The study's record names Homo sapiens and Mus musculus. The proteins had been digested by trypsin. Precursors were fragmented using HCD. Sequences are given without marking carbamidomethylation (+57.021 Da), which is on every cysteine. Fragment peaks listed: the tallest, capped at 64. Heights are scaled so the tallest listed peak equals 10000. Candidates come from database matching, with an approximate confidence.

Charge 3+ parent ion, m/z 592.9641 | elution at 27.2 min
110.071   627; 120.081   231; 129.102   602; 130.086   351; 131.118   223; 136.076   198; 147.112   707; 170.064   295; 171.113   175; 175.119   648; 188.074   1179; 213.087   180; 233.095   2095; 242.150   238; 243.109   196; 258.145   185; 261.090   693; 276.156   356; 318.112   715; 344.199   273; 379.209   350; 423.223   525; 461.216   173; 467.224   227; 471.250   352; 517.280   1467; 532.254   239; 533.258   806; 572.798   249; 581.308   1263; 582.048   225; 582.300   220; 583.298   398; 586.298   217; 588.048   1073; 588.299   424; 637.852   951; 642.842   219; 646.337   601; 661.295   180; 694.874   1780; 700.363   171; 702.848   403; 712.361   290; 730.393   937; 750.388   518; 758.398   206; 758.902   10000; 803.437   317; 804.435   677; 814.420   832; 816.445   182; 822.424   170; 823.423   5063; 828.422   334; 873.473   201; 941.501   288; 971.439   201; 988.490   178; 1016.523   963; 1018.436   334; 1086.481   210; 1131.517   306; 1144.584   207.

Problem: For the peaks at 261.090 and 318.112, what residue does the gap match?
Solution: Gap: 57.022 | Match: glycine (G) | Residue mass: 57.021

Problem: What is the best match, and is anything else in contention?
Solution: MEGANIQPNRVTYQR (99%)

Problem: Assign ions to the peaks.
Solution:
| m/z | ion |
|---|---|
| 136.076 | immonium Y |
| 175.119 | y1 |
| 233.095 | a2 |
| 242.150 | internal-IQ |
| 243.109 | internal-GAN |
| 261.090 | b2 |
| 318.112 | b3 |
| 517.280 | y8^2 |
| 572.798 | y9-NH3^2 |
| 581.308 | y9^2 |
| 637.852 | y10^2 |
| 694.874 | y11^2 |
| 730.393 | y12^2 |
| 750.388 | y13-NH3^2 |
| 758.902 | y13^2 |
| 814.420 | y14-H2O^2 |
| 823.423 | y14^2 |
| 1016.523 | y8-NH3 |
| 1144.584 | y9-NH3 |

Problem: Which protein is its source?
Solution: Leucine-rich PPR motif-containing protein, mitochondrial (Lrpprc, Q6PB66, Mus musculus), residues 187 to 201.

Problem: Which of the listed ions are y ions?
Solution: y1, y8, y9, y10, y11, y12, y13 and y14.

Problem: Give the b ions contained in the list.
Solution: b2 and b3.